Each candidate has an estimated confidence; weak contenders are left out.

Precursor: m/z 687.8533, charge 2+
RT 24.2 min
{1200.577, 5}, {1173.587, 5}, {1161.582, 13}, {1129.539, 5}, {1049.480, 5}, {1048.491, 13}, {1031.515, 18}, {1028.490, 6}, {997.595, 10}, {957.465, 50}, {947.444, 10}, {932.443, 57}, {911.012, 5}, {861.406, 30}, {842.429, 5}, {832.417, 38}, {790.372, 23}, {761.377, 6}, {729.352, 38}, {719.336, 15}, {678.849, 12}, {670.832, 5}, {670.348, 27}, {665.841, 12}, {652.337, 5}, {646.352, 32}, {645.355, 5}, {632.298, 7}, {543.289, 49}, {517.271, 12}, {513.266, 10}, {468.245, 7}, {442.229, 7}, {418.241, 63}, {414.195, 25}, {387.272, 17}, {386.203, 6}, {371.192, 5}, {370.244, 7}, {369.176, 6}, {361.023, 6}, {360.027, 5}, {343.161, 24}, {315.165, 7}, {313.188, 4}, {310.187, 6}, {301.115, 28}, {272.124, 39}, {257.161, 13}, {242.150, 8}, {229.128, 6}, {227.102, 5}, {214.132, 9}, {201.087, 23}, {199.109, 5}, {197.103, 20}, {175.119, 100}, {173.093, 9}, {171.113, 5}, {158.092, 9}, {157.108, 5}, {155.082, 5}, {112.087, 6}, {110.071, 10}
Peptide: GRLTDADIDATAR [99%]
PTMs: none
Monoisotopic mass: 1373.6899 Da
Precursor mass error: +1.6 ppm
Matched intensity: 50%
Backbone bonds with an ion: 10 of 12
Stretches of unproven order: G1-R2, A10-T11
Peak assignments: [(175.119, "y1"), (418.241, "y4"), (646.352, "y6"), (761.377, "y7"), (832.417, "y8"), (947.444, "y9"), (1048.491, "y10"), (1161.582, "y11"), (214.132, "b2"), (543.289, "b5"), (729.352, "b7"), (842.429, "b8"), (957.465, "b9"), (1129.539, "b11"), (1200.577, "b12"), (157.108, "y1-H2O"), (158.092, "y1-NH3"), (229.128, "y2-NH3"), (315.165, "y6-NH3 2+"), (197.103, "b2-NH3"), (310.187, "b3-NH3"), (678.849, "precursor-H2O 2+"), (155.082, "internal AT-H2O"), (173.093, "internal AT"), (112.087, "immonium R-NH3")]

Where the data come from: The sample was sourced from Frankia alni ACN14a. Experimental condition: strain: ACN14a. The digesting enzyme was trypsin. Instrument | Q Exactive.